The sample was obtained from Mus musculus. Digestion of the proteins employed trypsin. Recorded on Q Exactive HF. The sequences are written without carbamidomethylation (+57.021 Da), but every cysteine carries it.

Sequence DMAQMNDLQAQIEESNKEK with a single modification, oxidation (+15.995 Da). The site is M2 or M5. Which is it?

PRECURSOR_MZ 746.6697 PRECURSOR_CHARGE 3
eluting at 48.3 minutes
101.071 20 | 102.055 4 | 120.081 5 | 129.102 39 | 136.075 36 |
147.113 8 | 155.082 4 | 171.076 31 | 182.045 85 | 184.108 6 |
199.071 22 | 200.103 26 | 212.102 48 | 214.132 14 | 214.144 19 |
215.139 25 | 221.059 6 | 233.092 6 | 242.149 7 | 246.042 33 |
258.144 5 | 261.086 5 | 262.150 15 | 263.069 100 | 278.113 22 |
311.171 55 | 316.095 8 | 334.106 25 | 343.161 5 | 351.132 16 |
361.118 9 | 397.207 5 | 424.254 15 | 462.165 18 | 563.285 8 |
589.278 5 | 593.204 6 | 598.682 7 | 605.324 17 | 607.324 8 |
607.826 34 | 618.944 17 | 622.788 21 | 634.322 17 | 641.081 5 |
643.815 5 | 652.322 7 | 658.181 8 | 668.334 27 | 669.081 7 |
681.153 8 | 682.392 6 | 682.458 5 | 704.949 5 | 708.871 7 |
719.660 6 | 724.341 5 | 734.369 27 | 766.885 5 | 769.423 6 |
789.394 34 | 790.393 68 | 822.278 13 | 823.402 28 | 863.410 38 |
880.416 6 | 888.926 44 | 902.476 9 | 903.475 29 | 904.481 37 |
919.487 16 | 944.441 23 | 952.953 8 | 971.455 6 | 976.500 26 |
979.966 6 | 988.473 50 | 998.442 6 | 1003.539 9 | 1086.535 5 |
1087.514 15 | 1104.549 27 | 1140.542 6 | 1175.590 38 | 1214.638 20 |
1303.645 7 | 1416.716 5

It sits on M2: DM(+15.99)AQMNDLQAQIEESNKEK. On the basis of b2+ at 263.069, y15++ at 888.926 and y17++ at 988.473, the site that fits is M2, not M5.

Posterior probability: 99%
Fragment assignments: 101.07 imm Q, 102.06 imm E, 129.10 y1-H2O+, 147.11 y1+, 199.07 b2-CH4SO+, 258.14 y2-H2O+, 263.07 b2+, 316.10 b3-H2O+, 334.11 b3+, 343.16 internal NDL, 361.12 internal MND, 462.17 b4+, 593.20 b5+, 605.32 y5+, 643.82 y11-NH3++, 652.32 y11++, 708.87 y12++, 734.37 y6+, 822.28 b7+, 823.40 y14++, 863.41 y7+, 880.42 y15-NH3++, 888.93 y15++, 944.44 y16-NH3++, 952.95 y16++, 976.50 y8+, 979.97 y17-NH3++, 988.47 y17++, 1086.54 y9-H2O+, 1087.51 y9-NH3+, 1104.55 y9+, 1175.59 y10+, 1303.65 y11+, 1416.72 y12+